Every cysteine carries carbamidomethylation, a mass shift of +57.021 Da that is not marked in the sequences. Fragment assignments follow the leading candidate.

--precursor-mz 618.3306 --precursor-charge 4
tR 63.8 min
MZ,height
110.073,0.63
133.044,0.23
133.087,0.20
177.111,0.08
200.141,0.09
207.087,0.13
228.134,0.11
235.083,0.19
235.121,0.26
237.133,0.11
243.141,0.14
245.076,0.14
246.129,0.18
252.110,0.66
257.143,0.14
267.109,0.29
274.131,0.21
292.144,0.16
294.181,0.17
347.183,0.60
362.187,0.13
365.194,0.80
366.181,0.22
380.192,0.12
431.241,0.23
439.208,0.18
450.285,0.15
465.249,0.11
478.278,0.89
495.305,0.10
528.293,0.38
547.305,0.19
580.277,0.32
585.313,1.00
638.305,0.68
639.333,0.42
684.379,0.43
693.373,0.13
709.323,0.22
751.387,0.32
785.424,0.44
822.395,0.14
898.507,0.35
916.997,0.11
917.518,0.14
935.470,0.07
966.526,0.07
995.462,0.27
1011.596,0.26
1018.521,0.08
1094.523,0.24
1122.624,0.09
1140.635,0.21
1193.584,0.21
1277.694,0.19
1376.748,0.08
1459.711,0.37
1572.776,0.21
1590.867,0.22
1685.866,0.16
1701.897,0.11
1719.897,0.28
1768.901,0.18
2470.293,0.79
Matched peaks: {"110.073": "imm. H", "133.044": "imm. C(cam)", "228.134": "int. NI", "235.083": "b2-NH3", "237.133": "int. VH", "245.076": "int. ED", "252.110": "b2", "267.109": "int. HE", "294.181": "y2", "347.183": "b3-H2O", "365.194": "b3", "380.192": "int. HEI", "431.241": "y3", "439.208": "int. GPHF", "478.278": "b4", "528.293": "y4", "585.313": "y5", "638.305": "b5", "684.379": "y6", "751.387": "b6", "785.424": "y7", "898.507": "y8", "916.997": "y16++", "995.462": "b8", "1011.596": "y9", "1094.523": "b9", "1122.624": "y10-H2O", "1140.635": "y10", "1193.584": "b10", "1277.694": "y11", "1376.748": "y12", "1459.711": "b12", "1572.776": "b13", "1590.867": "y14", "1685.866": "b14", "1701.897": "y15-H2O", "1719.897": "y15", "1768.901": "b15-H2O", "2470.293": "precursor"}
Call: HNIICIEDVVHEILTVGPHFK [very strong, 99%]
Modified residues: only the fixed ones | Mass error: +3.8 ppm | Intensity explained: 76% | Bond coverage: 18 of 20 | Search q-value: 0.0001

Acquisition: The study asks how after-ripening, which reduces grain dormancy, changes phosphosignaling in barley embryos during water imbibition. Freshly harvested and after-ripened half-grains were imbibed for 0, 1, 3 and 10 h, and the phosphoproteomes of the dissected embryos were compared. The digest was prepared with trypsin. Mass spectrometer: TripleTOF 5600.